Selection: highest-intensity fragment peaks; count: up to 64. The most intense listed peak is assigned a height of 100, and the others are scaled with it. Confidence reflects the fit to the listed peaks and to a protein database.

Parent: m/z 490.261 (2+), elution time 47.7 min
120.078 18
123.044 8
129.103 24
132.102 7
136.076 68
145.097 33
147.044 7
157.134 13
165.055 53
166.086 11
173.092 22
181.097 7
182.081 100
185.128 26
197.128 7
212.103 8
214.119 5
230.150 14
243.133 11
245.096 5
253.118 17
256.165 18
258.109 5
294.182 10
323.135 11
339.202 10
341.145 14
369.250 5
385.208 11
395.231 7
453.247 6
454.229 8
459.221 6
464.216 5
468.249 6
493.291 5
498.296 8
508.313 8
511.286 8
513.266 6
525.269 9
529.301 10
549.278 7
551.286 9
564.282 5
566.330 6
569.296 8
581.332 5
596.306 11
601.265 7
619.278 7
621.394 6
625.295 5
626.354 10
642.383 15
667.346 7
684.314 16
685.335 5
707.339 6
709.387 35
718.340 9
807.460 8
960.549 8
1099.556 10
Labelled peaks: 182.081 y1, 253.118 y2, 185.128 b2, 256.165 b3, 369.250 b4, 498.296 b5, 626.354 b6, 464.216 y4-H2O, 709.387 b7-H2O, 157.134 a2, 385.208 int(AALE), 136.076 immonium Y
Hits:
  IAALEQTAY [very strong]
Elemental formula: C44H70N10O15 | Backbone bonds with an ion: 7 of 8 | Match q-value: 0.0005 | From protein: Protein ARV1 (ARV1, Q9H2C2) | Protein positions: 146-154 | Order not fixed by the main ion series: I1-A2

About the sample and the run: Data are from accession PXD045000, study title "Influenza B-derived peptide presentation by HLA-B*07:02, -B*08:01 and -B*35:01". Sample origin: Homo sapiens. No protease was added before measurement. Recorded on Q Exactive.